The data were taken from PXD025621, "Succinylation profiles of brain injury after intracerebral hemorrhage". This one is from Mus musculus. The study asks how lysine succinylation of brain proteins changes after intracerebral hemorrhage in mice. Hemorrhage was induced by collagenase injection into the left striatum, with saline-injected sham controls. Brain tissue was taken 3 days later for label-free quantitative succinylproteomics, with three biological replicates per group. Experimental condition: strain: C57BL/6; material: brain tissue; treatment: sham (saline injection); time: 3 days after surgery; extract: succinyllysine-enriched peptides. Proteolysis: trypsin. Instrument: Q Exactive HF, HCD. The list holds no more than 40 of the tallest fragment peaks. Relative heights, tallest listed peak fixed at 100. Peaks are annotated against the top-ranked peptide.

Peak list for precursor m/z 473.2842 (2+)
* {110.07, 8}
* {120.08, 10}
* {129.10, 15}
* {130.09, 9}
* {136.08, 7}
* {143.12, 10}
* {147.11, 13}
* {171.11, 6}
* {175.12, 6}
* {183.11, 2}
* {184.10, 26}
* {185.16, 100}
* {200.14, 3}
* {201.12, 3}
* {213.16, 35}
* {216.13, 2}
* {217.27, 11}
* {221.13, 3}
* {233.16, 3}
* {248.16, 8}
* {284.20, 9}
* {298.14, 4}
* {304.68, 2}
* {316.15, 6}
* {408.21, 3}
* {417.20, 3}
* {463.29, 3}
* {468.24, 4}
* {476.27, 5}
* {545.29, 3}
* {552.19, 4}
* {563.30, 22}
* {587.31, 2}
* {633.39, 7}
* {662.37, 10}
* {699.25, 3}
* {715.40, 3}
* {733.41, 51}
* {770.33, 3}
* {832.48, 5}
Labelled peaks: {"y1": 147.11, "y2": 248.16, "y3": 476.27, "y4": 563.30, "y5": 662.37, "y6": 733.41, "y7": 832.48, "b2": 213.16, "b3": 284.20, "y1-H2O": 129.10, "y1-NH3": 130.09, "y4-H2O": 545.29, "y6-H2O": 715.40, "a2": 185.16, "int. VA-CO": 143.12, "int. VA": 171.11, "int. SK(succ)-H2O": 298.14, "int. SK(succ)": 316.15, "int. SK(succ)T": 417.20}
Candidate: LVAVSK(succ)TK [fairly high, 90%]
PTMs: succinylation on K6 | Calculated monoisotopic mass: 944.5542 Da | Bond coverage: 7 of 7 | Protein match: Pyridoxal phosphate homeostasis protein (Plpbp, Q9Z2Y8) | Neutral mass: 944.554 Da | Residues the ladder does not order: none